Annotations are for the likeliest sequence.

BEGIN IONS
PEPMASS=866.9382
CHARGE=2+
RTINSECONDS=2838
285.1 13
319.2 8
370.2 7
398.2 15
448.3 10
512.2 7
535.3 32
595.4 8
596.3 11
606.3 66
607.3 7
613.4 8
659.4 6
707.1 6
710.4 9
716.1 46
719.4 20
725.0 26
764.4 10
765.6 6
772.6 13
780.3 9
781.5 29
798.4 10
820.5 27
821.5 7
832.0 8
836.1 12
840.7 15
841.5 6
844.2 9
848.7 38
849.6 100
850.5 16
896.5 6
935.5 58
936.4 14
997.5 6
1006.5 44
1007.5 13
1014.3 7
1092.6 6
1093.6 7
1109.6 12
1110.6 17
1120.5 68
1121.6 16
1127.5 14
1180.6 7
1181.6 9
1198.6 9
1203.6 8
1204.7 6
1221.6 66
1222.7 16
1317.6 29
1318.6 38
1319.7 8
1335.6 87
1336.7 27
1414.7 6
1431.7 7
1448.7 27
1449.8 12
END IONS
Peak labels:
285.1 → b3
319.2 → y3
370.2 → a4
398.2 → b4
448.3 → y4
512.2 → b5
535.3 → y5
595.4 → b6-H2O
596.3 → b6-NH3
606.3 → y6
607.3 → y6 13C
613.4 → b6
659.4 → y13-H2O^2
710.4 → b7-NH3
716.1 → y14-H2O^2
719.4 → y7
725.0 → y14^2
772.6 → y15-H2O^2
781.5 → y15^2 or b8-NH3
798.4 → b8
820.5 → y8
821.5 → y8 13C
896.5 → b9-NH3
935.5 → y9
936.4 → y9 13C
997.5 → b10-NH3
1006.5 → y10
1007.5 → y10 13C
1109.6 → b11-H2O
1110.6 → b11-NH3
1120.5 → y11
1121.6 → y11 13C
1127.5 → b11
1180.6 → b12-H2O
1181.6 → b12-NH3
1198.6 → b12
1203.6 → y12-H2O
1204.7 → y12-H2O 13C
1221.6 → y12
1222.7 → y12 13C
1317.6 → y13-H2O
1318.6 → y13-NH3
1319.7 → y13-NH3 13C
1335.6 → y13
1336.7 → y13 13C
1414.7 → b14
1431.7 → y14-NH3
1448.7 → y14
1449.8 → y14 13C
Peptide: GNILNTNADTIASETAK
Match confidence: very strong, 99%
Calculated monoisotopic mass: 1731.8639 Da | Matched intensity: 80% | Backbone bonds with an ion: 12 of 16 | Measured neutral mass: 1731.862 Da | Residues whose order the peaks leave open: G1-I3, T15-K17

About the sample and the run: For digestion, trypsin was used. The instrument in this experiment was LTQ Orbitrap Velos; ions were fragmented by CID. MS2 resolution: low (0.5 m/z tolerance).